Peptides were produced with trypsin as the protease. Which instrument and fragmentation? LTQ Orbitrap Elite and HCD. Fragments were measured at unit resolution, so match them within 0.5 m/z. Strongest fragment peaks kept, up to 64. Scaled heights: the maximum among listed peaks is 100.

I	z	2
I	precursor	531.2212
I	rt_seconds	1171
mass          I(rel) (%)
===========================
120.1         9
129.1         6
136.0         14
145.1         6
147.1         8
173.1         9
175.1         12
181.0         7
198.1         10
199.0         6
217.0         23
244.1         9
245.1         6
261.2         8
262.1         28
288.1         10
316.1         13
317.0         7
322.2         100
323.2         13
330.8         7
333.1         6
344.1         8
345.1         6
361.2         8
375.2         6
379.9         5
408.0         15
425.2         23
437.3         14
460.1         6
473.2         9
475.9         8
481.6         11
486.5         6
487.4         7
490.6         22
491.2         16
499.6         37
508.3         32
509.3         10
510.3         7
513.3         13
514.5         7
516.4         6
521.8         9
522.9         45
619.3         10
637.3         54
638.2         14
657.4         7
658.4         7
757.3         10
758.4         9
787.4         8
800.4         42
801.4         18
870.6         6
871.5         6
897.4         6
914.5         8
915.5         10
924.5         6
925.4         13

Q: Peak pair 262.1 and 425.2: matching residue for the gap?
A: Spacing 163.1 -> tyrosine (Y), residue mass 163.1.

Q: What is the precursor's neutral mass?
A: The calculation (m/z − 1.00728) × 2 returns 1060.428 Da.

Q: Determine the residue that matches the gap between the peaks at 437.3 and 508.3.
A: A difference of 71.0 is observed; it matches alanine (A), residue mass 71.0.

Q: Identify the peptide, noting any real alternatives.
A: M[Oxidation]NYEADFR [confident, 99%]

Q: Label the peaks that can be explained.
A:
136.0 → imm. Y
175.1 → y1
244.1 → b2-H2O
262.1 → b2
322.2 → y2
425.2 → b3
437.3 → y3
491.2 → y4-NH3
508.3 → y4
509.3 → y4 iso1
619.3 → y5-H2O
637.3 → y5
638.2 → y5 iso1
800.4 → y6
801.4 → y6 iso1
897.4 → y7-NH3
914.5 → y7

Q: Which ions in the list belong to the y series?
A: y1, y2, y3, y4, y5, y6 and y7.

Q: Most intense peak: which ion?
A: For m/z 322.2, the assignment is y2: the last 2 residues (FR), charge 1+.

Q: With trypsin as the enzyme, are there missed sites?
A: Missed sites: 0.

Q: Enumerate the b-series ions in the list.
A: b2 and b3.